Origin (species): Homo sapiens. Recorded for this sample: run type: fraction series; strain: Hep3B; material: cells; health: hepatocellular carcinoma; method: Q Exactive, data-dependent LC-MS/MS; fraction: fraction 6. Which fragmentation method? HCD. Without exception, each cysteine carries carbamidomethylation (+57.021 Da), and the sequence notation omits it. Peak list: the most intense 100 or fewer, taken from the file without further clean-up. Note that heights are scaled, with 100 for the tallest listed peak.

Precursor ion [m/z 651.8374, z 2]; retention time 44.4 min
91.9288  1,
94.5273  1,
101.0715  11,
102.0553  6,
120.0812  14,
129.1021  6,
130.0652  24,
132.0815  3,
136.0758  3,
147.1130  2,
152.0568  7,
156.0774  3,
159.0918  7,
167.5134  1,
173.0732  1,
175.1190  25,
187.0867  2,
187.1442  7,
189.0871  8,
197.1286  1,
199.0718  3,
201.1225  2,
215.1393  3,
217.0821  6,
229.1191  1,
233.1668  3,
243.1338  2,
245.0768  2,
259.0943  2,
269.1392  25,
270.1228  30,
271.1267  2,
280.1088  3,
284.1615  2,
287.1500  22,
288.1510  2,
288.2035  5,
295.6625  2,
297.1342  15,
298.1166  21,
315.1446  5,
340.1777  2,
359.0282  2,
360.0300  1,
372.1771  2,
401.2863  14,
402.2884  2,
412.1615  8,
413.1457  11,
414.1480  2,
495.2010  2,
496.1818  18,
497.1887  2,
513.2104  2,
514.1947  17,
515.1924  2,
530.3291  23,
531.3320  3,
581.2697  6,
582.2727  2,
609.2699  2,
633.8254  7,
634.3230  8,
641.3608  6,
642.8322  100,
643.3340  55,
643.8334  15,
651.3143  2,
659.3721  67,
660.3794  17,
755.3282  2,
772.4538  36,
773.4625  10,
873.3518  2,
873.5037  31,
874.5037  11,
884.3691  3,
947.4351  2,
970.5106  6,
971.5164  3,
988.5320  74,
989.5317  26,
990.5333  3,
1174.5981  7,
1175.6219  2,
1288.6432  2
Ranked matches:
#1 QWDTIEELIR, probability 99%
Elemental formula: C58H91N15O19 | Monoisotopic mass: 1301.6616 Da | Error: -1.0 ppm | Bonds covered: 8 of 9 | Source protein: 2,4-dienoyl-CoA reductase [(3E)-enoyl-CoA-producing], mitochondrial (DECR1, Q16698) | Residues: 321-330 | Precursor neutral mass: 1301.660 Da
Assignments: a1 = 101.0715 | imm E = 102.0553 | imm W = 159.0918 | y1 = 175.1190 | internal TI-CO = 187.1442 | internal DT-CO = 189.0871 | internal TI-H2O = 197.1286 | internal DT-H2O = 199.0718 | internal TI = 215.1393 | internal DT = 217.0821 | internal IE = 243.1338 | internal EE = 259.0943 | a2 = 287.1500 | a2 isotope = 288.1510 | y2 = 288.2035 | b2-H2O = 297.1342 | b2-NH3 = 298.1166 | b2 = 315.1446 | internal IEE = 372.1771 | y3 = 401.2863 | y3 isotope = 402.2884 | b3-H2O = 412.1615 | b3-NH3 = 413.1457 | b3-NH3 isotope = 414.1480 | b4-H2O = 513.2104 | b4-NH3 = 514.1947 | y4 = 530.3291 | y4 isotope = 531.3320 | y5-H2O = 641.3608 | prec-H2O^2+ = 642.8322 | prec-H2O^2+ isotope = 643.3340 | prec-H2O^2+ 2nd isotope = 643.8334 | y5 = 659.3721 | y5 isotope = 660.3794 | b6-H2O = 755.3282 | y6 = 772.4538 | y6 isotope = 773.4625 | y7 = 873.5037 | y7 isotope = 874.5037 | y8-H2O = 970.5106 | y8-H2O isotope = 971.5164 | y8 = 988.5320 | y8 isotope = 989.5317 | y8 2nd isotope = 990.5333